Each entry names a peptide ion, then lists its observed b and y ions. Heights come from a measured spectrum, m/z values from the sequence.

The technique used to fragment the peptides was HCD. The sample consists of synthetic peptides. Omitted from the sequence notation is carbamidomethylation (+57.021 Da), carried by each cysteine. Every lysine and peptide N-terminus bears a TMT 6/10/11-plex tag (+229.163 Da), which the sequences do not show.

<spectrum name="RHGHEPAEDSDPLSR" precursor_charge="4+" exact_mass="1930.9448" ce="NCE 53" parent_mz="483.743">
<MZ>175.119 193.639 236.648 239.808 262.151 282.823 290.679 294.161 315.173 359.209 375.235 386.271 423.730 472.288 507.775 523.330 572.296 580.352 587.315 629.810 674.347 717.411 846.453</MZ>
<height>690 20 210 40 510 80 110 20 320 930 640 160 670 1000 90 30 20 100 20 20 10 50 30</height>
<assignment>"y1" "b1++" "y4++" "b4+++" "y2" "b5+++" "b3++" "y5++" "b6+++" "b4++" "y3" "b1" "b5++" "y4" "b7++" "b2" "b8++" "b3" "y5" "b9++" "y6" "b4" "b5"</assignment>
</spectrum>

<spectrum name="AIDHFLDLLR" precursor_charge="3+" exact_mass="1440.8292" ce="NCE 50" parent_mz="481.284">
<MZ>175.119 288.203 301.207 333.692 401.287 414.291 516.314 529.318 629.398 666.377 776.466</MZ>
<height>394 42 437 85 239 211 85 1000 70 42 28</height>
<assignment>"y1" "y2" "b1" "b4++" "y3" "b2" "y4" "b3" "y5" "b4" "y6"</assignment>
</spectrum>

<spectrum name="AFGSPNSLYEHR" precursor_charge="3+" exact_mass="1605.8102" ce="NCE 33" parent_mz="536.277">
<MZ>156.593 175.119 301.207 302.646 312.178 359.188 402.704 441.220 448.276 505.297 508.251 592.329 604.284 717.368 803.425 804.400 890.457 918.443 1003.541 1015.496</MZ>
<height>20 200 60 100 280 50 60 210 70 230 140 1000 740 210 100 240 100 100 30 20</height>
<assignment>"y2++" "y1" "b1" "y4++" "y2" "y5++" "y6++" "y3" "b2" "b3" "y8++" "b4" "y4" "y5" "b6" "y6" "b7" "y7" "b8" "y8"</assignment>
</spectrum>

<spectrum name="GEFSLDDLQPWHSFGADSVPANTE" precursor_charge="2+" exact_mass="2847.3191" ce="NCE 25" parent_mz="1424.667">
<MZ>363.151 416.234 531.241 630.309 650.335 717.341 763.419 827.907 832.368 878.446 960.427 993.473 1008.986 1066.500 1106.557 1107.495 1110.016 1159.550 1194.527 1234.615 1243.595 1300.616 1331.586 1351.140 1614.718 1654.806</MZ>
<height>20 30 1000 50 20 90 40 30 20 150 40 190 40 160 50 30 100 430 40 250 70 70 40 70 40 20</height>
<assignment>"y3" "b2" "y5" "y6" "b4" "y7" "b5" "b12++" "y8" "b6" "y10" "b7" "b16++" "b17++" "b8" "y11" "b18++" "b19++" "y12" "b9" "b21++" "b22++" "y13" "b23++" "y15" "b12"</assignment>
</spectrum>

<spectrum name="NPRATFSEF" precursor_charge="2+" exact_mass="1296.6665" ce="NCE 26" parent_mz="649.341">
<MZ>166.086 295.129 334.706 344.213 385.230 458.764 502.280 566.801 597.367 916.520 954.468 1003.552 1132.595</MZ>
<height>110 30 30 300 40 60 140 1000 50 60 390 80 70</height>
<assignment>"y1" "y2" "b4++" "b1" "b5++" "b6++" "b7++" "b8++" "b3" "b6" "y8" "b7" "b8"</assignment>
</spectrum>

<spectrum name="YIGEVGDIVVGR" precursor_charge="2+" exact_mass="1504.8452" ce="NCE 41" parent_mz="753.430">
<MZ>175.119 232.140 331.209 393.234 430.277 506.318 543.361 563.339 658.388 692.382 715.410 791.450 814.478 848.472 943.521 963.498 1000.542 1076.583 1113.626 1175.651</MZ>
<height>430 160 140 720 120 230 1000 150 50 520 80 110 230 60 40 1000 280 160 230 60</height>
<assignment>"y1" "y2" "y3" "b1" "y4" "b2" "y5" "b3" "y6" "b4" "y7" "b5" "y8" "b6" "y9" "b7" "y10" "b8" "y11" "b9"</assignment>
</spectrum>

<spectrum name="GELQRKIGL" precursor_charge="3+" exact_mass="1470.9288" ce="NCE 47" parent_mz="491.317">
<MZ>132.102 189.123 287.192 302.207 407.243 408.287 416.234 472.316 528.858 529.318 657.377 659.465 813.478</MZ>
<height>120 120 220 10 130 10 1000 50 40 340 150 60 140</height>
<assignment>"y1" "y2" "b1" "y3" "b5++" "y5++" "b2" "y6++" "y7++" "b3" "b4" "y4" "b5"</assignment>
</spectrum>

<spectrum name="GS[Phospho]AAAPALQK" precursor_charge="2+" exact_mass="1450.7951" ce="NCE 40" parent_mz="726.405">
<MZ>287.192 376.276 393.258 454.190 504.334 525.227 596.264 617.418 667.301 688.456 785.508 856.545 927.582 948.475 998.620</MZ>
<height>290 1000 30 110 500 100 320 260 210 100 980 260 110 110 90</height>
<assignment>"b1" "y1" "y5++" "b2" "y2" "b3" "b4" "y3" "b5" "y4" "y5" "y6" "y7" "b8" "y8"</assignment>
</spectrum>

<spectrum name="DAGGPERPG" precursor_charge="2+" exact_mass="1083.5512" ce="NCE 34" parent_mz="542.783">
<MZ>173.092 329.193 345.197 416.234 456.740 473.256 505.267 530.277 555.289 612.310 669.331 740.369 756.373</MZ>
<height>340 170 380 90 1000 80 60 370 40 40 80 350 220</height>
<assignment>"y2" "y3" "b1" "b2" "b7++" "b3" "b8++" "b4" "y5" "y6" "y7" "y8" "b6"</assignment>
</spectrum>

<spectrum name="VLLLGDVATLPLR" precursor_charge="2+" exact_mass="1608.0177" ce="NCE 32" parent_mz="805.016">
<MZ>175.119 329.239 385.256 442.323 498.340 555.407 599.388 668.491 670.425 725.512 769.493 840.539 884.520 939.608 941.541 1010.645 1054.625 1111.692 1167.710 1224.776 1280.794 1434.913</MZ>
<height>360 880 330 730 90 830 90 570 160 130 1000 870 110 180 740 180 610 180 490 120 730 60</height>
<assignment>"y1" "b1" "y3" "b2" "y4" "b3" "y5" "b4" "y6" "b5" "y7" "b6" "y8" "b7" "y9" "b8" "y10" "b9" "y11" "b10" "y12" "b12"</assignment>
</spectrum>

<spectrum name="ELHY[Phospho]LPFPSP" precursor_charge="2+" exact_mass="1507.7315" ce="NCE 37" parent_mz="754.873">
<MZ>116.071 203.103 300.155 359.213 472.297 483.238 531.765 609.356 852.385 965.469 1209.591</MZ>
<height>298 255 521 170 160 1000 170 394 425 479 213</height>
<assignment>"y1" "y2" "y3" "b1" "b2" "b5++" "b6++" "b3" "b4" "b5" "b7"</assignment>
</spectrum>

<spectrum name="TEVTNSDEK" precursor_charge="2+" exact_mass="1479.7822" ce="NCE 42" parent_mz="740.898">
<MZ>331.218 376.276 460.260 505.318 559.329 620.345 660.377 707.377 774.419 922.468 976.478 1021.536</MZ>
<height>310 460 1000 590 360 140 230 160 200 270 480 130</height>
<assignment>"b1" "y1" "b2" "y2" "b3" "y3" "b4" "y4" "b5" "y6" "b7" "y7"</assignment>
</spectrum>